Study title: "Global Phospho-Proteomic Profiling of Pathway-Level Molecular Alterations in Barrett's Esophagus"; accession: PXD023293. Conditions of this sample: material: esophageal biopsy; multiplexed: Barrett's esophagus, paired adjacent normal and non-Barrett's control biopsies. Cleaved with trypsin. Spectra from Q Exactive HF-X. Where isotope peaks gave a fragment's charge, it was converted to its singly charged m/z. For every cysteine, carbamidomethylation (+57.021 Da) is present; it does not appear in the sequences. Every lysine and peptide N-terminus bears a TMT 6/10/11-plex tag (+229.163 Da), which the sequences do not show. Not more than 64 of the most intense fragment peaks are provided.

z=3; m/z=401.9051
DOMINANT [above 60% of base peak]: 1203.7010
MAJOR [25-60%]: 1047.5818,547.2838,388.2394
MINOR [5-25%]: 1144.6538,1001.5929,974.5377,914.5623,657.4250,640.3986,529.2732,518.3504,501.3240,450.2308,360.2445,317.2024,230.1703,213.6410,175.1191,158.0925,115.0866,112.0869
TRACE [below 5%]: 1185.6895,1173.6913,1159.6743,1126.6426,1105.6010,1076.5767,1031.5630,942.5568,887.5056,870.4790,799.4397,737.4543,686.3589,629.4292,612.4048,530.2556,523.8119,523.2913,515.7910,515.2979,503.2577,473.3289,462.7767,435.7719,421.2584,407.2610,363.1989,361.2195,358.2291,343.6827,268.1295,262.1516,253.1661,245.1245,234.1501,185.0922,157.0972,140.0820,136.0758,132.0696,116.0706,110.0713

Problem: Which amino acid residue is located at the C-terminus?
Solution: Arginine (R)

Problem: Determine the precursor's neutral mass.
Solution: First m/z − 1.00728, then × 3: 1202.693 Da.

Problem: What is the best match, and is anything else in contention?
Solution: SALRPSTSR [99%]

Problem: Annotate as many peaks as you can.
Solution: 112.0869 -> imm(R-NH3), 157.0972 -> internal PS-CO, 158.0925 -> y1-NH3+, 175.1191 -> y1+, 185.0922 -> internal PS, 230.1703 -> intact tag, 245.1245 -> y2-NH3+, 262.1516 -> y2+, 317.2024 -> b1+, 343.6827 -> y6-NH3++, 360.2445 -> a2+, 363.1989 -> y3+, 388.2394 -> b2+, 421.2584 -> b6++, 450.2308 -> y4+, 462.7767 -> b7-H2O++, 473.3289 -> a3+, 501.3240 -> b3+, 515.2979 -> b8++, 529.2732 -> y5-H2O+, 530.2556 -> y5-NH3+, 547.2838 -> y5+, 629.4292 -> a4+, 640.3986 -> b4-NH3+, 657.4250 -> b4+, 686.3589 -> y6-NH3+, 737.4543 -> b5-NH3+, 799.4397 -> y7-NH3+, 870.4790 -> y8-NH3+, 887.5056 -> y8+, 914.5623 -> a7+, 942.5568 -> b7+, 1203.7010 -> parent+

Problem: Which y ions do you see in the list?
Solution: y1, y2, y3, y4, y5 and y8.